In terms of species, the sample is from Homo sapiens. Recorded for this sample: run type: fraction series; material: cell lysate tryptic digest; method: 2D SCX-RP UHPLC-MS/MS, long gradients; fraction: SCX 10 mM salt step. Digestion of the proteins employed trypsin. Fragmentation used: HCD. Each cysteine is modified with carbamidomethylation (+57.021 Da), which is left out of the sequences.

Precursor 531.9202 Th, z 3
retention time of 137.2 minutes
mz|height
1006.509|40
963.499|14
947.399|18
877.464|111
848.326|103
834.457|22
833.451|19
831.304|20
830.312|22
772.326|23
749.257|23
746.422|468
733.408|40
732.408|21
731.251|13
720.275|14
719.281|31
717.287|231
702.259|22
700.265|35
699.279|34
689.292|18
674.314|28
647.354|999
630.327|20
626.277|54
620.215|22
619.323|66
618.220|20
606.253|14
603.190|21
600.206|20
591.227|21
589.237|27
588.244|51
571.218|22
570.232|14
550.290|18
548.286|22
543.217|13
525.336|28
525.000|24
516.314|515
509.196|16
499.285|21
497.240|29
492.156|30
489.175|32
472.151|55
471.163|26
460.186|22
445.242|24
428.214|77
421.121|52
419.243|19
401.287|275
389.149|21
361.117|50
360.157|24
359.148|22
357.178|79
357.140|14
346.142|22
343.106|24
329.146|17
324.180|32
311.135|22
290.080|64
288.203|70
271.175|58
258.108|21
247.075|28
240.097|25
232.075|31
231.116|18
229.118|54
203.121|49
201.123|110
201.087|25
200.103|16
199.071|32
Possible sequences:
1) VQ(+0.98)QACEMVMDILR | 0.98
Modified residues: deamidation on Q2; Elemental formula: C65H112N18O22S3; Calculated mass: 1592.7361 Da; Precursor mass error: +1.7 ppm; Species: Homo sapiens; Observed mass: 1592.739 Da; Residues whose order the peaks leave open: V1-Q2, L12-R13
Fragment annotation: 647.354 [y5], 516.314 [y4], 746.422 [y6], 401.287 [y3], 717.287 [b6], 877.464 [y7], 201.123 [a2], 848.326 [b7], 357.178 [b3], 428.214 [b4], 288.203 [y2], 290.080 [internal-CE], 271.175 [y2-NH3], 229.118 [b2], 421.121 [internal-CEM], 588.244 [b5], 361.117 [internal-ACE], 203.121 [internal-MV-CO], 1006.509 [y8], 700.265 [b6-NH3], 699.279 [b6-H2O], 489.175 [internal-Q(+0.98)QAC], 324.180 [y5 2+], 232.075 [internal-AC], 492.156 [internal-ACEM], 247.075 [internal-MD], 674.314 [y11-H2O 2+], 360.157 [internal-EMV], 343.106 [internal-ACE-H2O], 571.218 [b5-NH3], 346.142 [internal-VMD], 830.312 [b7-H2O], 258.108 [internal-Q(+0.98)Q], 499.285 [y4-NH3], 831.304 [b7-NH3], 630.327 [y5-NH3], 947.399 [b8], 689.292 [a6], 231.116 [internal-MV], 329.146 [internal-Q(+0.98)QA], 200.103 [internal-QA], 570.232 [b5-H2O]
Another precursor seems to contribute: TVAEVQETLAEMIR/3 at m/z 530.61, with 419.243 [y3], 548.286 [y4], 619.323 [y5], 732.408 [y6], 833.451 [y7]